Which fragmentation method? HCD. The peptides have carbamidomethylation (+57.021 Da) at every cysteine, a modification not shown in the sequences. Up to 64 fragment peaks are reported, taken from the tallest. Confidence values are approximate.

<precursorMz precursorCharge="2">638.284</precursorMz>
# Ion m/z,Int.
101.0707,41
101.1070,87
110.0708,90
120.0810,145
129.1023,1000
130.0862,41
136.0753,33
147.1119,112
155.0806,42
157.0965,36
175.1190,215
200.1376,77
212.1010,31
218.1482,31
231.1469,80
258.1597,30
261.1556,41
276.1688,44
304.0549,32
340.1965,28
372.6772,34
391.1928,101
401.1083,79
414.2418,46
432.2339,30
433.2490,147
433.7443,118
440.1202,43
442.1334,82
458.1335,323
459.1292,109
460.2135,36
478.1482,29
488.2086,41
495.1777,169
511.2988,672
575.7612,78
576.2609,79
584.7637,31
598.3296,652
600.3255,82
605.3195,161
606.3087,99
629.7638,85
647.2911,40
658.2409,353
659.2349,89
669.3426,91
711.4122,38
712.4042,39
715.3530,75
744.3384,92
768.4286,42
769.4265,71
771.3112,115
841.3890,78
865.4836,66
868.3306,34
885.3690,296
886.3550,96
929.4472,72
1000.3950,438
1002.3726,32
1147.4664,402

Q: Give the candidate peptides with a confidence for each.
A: KFDNLYCCR (high, 99%)

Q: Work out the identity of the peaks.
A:
y1	175.1190
y3	495.1777
y4	658.2409
y6	885.3690
y7	1000.3950
y8	1147.4664
b2	276.1688
b3	391.1928
y3-NH3	478.1482
y6-NH3	868.3306
b2-H2O	258.1597
b4-NH3	488.2086
a1	101.1070
parent-NH3 2+	629.7638
imm. F	120.0810
imm. Y	136.0753

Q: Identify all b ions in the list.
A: b2 and b3.